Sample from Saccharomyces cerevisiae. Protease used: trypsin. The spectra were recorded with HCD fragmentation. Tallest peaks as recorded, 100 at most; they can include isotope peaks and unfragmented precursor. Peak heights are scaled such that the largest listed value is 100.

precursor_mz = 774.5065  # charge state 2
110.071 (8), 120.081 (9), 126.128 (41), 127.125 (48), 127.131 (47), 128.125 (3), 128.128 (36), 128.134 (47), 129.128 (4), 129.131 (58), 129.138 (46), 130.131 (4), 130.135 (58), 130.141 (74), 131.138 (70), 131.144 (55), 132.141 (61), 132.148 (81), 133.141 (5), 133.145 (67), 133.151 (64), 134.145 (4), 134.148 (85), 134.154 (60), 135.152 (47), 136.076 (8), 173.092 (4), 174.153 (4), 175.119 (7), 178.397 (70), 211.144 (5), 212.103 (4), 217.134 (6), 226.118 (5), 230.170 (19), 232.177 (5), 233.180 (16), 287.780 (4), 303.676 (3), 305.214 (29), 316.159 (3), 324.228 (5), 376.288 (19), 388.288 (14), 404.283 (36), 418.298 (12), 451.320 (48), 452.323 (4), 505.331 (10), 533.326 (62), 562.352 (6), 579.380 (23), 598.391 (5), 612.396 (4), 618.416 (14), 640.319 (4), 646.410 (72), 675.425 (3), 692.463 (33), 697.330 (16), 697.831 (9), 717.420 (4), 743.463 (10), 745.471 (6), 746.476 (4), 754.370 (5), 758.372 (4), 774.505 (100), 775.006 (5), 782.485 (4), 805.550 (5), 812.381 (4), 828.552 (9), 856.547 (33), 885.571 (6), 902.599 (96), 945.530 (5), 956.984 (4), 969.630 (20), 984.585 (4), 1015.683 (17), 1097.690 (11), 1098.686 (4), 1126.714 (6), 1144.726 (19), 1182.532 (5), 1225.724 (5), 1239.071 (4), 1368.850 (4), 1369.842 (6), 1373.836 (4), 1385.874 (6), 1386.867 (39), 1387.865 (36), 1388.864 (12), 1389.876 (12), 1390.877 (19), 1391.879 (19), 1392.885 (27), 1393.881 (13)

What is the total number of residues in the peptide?
Peptide length = 8 residues.

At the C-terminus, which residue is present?
The residue is lysine (K).

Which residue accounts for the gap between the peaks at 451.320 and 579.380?
Difference 128.060, in line with glutamine (Q) (residue mass 128.059).

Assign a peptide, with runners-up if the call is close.
(+304.21)-VELPLLQK(+304.21), probability 99%

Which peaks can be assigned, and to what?
y1+ 451.320, y2+ 579.380, y3+ 692.463, y4+ 805.550, y5+ 902.599, y6+ 1015.683, y7+ 1144.726, b1+ 404.283, b2+ 533.326, b3+ 646.410, b4+ 743.463, b5+ 856.547, b6+ 969.630, b7+ 1097.690, y2-NH3+ 562.352, y5-NH3+ 885.571, y7-H2O+ 1126.714, a1+ 376.288, a2+ 505.331, a3+ 618.416, a5+ 828.552, parent++ 774.505, int. LP 211.144, int. LPL 324.228, whole tag 305.214, reporter ion 126.128, reporter ion 127.125, reporter ion 127.131, reporter ion 128.125, reporter ion 128.128, reporter ion 128.134, reporter ion 129.128, reporter ion 129.131, reporter ion 129.138, reporter ion 130.131, reporter ion 130.135, reporter ion 130.141, reporter ion 131.138, reporter ion 131.144, reporter ion 132.141, reporter ion 132.148, reporter ion 133.141, reporter ion 133.145, reporter ion 133.151, reporter ion 134.145, reporter ion 134.148, reporter ion 134.154, reporter ion 135.152, y1+ M+1 452.323, parent++ M+1 775.006, b7+ M+1 1098.686

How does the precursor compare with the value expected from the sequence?
The deviation from the calculated m/z of 774.5045 is +2.6 ppm.

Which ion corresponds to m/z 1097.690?
That's b7+ at m/z 1097.690, in other words the first 7 residues (VELPLLQ), charge 1+.